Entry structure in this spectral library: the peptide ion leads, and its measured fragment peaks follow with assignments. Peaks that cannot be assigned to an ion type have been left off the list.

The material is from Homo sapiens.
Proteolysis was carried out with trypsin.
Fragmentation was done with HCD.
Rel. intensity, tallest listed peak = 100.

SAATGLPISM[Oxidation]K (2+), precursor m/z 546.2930
(129.103;14) y1-18
(131.081;50) a2
(147.113;5) y1
(159.076;69) b2
(173.092;12) internal AT
(212.103;17) b3-18
(230.113;31) b3
(272.159;5) internal TGL
(294.148;6) y2
(298.175;4) internal PIS
(313.151;4) b4-18
(317.180;18) y3-64
(331.159;4) b4
(370.172;9) b5-18
(381.179;35) y3
(388.181;4) b5
(458.250;6) y9-18^2
(483.255;12) b6-18
(527.317;61) y5-64
(573.306;5) y5-18
(591.316;100) y5
(697.422;21) y7-64
(704.400;5) y6
(761.424;37) y7
(798.475;20) y8-64
(862.472;19) y8
(869.504;10) y9-64
(933.507;14) y9
How sure: confident

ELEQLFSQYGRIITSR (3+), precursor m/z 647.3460
(120.081;7) Imm-F
(136.076;6) Imm-Y
(175.119;5) y1
(199.181;9) internal II-28
(215.139;28) a2
(225.123;12) b2-18
(227.176;5) internal II
(240.098;9) internal EQ-18
(243.134;10) b2
(258.108;11) internal EQ
(353.183;5) internal LEQ-18
(354.166;11) b3-18
(371.192;8) internal LEQ
(401.747;4) y7^2
(482.224;12) b4-18
(483.281;7) y8^2
(547.314;8) y9^2
(582.318;4) y10-17^2
(590.826;52) y10^2
(595.307;6) b5-18
(655.358;4) y11-18^2
(655.852;4) y11-17^2
(664.360;100) y11^2
(720.902;52) y12^2
(776.422;15) y13-17^2
(784.931;41) y13^2
(840.448;7) y14-18^2
(840.945;8) y14-17^2
(849.453;41) y14^2
How sure: confident

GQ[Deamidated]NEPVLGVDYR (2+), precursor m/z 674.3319
(159.076;4) a2
(169.134;4) internal PV-28
(175.119;4) y1
(187.072;13) b2
(197.129;3) internal PV
(216.098;17) internal Q[Deamidated]N-28
(244.093;21) internal Q[Deamidated]N
(301.114;17) b3
(338.183;30) y2
(402.162;5) a4
(412.145;4) b4-18
(413.134;5) b4-17
(430.161;10) b4
(453.211;7) y3
(459.758;5) y8^2
(609.300;36) y5
(722.377;25) y6
(821.452;15) y7
(918.506;100) y8
(1047.550;11) y9
How sure: confident

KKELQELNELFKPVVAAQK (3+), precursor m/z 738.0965
(120.082;9) Imm-F
(129.103;74) b2^2
(130.087;12) y1-17
(147.113;15) y1
(169.134;13) internal PV-28
(197.129;16) internal PV
(244.094;9) internal NE
(257.162;8) y2-18
(257.198;8) b2
(258.146;16) y2-17
(275.173;9) y2
(276.173;13) internal FK
(296.199;14) internal PVV
(346.210;14) y3
(357.177;10) internal ELN
(367.237;15) internal PVVA
(368.233;7) b3-18
(417.249;20) y4
(438.274;12) internal PVVAA
(516.316;23) y5
(566.328;11) internal PVVAAQ
(663.384;11) y12-18^2
(695.416;15) y7-17
(712.438;100) y7
(840.540;15) y8
(848.980;7) b14^2
(987.611;19) y9
(1112.599;7) b9
(1113.607;8) b9 13C
(1225.678;9) b10
(1372.746;16) b11
How sure: confident

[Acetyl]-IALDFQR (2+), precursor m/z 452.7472
(120.081;5) Imm-F
(128.107;89) a1
(156.102;50) b1
(157.133;48) internal AL-28
(175.119;26) y1
(185.129;11) internal AL
(227.138;50) b2
(300.156;6) internal ALD
(303.176;7) y2
(450.246;100) y3
(565.272;100) y4
(678.353;36) y5
(749.395;72) y6
How sure: confident